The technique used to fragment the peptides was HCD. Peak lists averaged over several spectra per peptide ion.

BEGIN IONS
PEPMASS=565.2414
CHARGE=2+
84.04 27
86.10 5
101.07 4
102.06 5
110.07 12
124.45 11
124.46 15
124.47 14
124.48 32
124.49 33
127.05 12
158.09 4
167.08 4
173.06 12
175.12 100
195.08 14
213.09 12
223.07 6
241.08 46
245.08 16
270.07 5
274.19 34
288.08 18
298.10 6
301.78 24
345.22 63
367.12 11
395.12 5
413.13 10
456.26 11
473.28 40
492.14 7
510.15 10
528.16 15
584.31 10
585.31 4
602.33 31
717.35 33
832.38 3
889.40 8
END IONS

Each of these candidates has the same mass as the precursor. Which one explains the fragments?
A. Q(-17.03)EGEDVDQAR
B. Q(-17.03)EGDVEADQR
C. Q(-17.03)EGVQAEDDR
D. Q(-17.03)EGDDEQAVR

D, i.e. Q(-17.03)EGDDEQAVR.

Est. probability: 99%
Assignments:
  84.04 a1
  101.07 imm. Q
  102.06 imm. E
  158.09 y1-NH3
  173.06 int. GD
  175.12 y1
  213.09 a2
  223.07 b2-H2O
  241.08 b2
  245.08 int. DE
  274.19 y2
  288.08 int. GDD
  298.10 b3
  345.22 y3
  395.12 b4-H2O
  413.13 b4
  456.26 y4-NH3
  473.28 y4
  510.15 b5-H2O
  528.16 b5
  584.31 y5-H2O
  585.31 y5-H2O iso1
  602.33 y5
  717.35 y6
  832.38 y7
  889.40 y8